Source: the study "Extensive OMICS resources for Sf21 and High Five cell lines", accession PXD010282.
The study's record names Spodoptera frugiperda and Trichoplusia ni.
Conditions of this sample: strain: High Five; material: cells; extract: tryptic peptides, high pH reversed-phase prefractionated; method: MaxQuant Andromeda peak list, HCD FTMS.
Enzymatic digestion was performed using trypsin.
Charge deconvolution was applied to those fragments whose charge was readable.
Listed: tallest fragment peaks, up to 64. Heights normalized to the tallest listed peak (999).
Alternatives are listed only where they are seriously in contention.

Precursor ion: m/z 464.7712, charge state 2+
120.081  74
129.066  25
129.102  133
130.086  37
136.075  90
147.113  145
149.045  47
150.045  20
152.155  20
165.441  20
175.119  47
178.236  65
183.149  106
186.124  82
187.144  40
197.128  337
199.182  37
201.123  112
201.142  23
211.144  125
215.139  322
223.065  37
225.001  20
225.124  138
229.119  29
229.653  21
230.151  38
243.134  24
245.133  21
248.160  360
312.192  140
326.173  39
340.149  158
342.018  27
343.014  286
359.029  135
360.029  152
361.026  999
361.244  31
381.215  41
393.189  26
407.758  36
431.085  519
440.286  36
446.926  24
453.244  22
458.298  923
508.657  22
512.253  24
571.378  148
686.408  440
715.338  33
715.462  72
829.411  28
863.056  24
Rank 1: ELDLPITK
Match confidence: confident
Formula: C42H73N9O14 | Theoretical neutral mass: 927.5277 Da | Intensity explained: 50% | Bond coverage: 6 of 7 | From protein: pseudouridine 5'-phosphatase (LOC113499518, A0A7E5W575) | Protein positions: 62-69 | Order not shown by the fragments: E1-L2
Annotated peaks: {"y1-18": 129.102, "y1-17": 130.086, "y1": 147.113, "int. LP-28": 183.149, "int. LD-28": 201.123, "int. LP": 211.144, "a2": 215.139, "b2-18": 225.124, "int. LD": 229.119, "y4^2": 229.653, "y2-18": 230.151, "b2": 243.134, "y2": 248.160, "int. PIT": 312.192, "int. DLP": 326.173, "b3-18": 340.149, "y3": 361.244, "y4-18": 440.286, "y4": 458.298, "y5": 571.378, "y6": 686.408}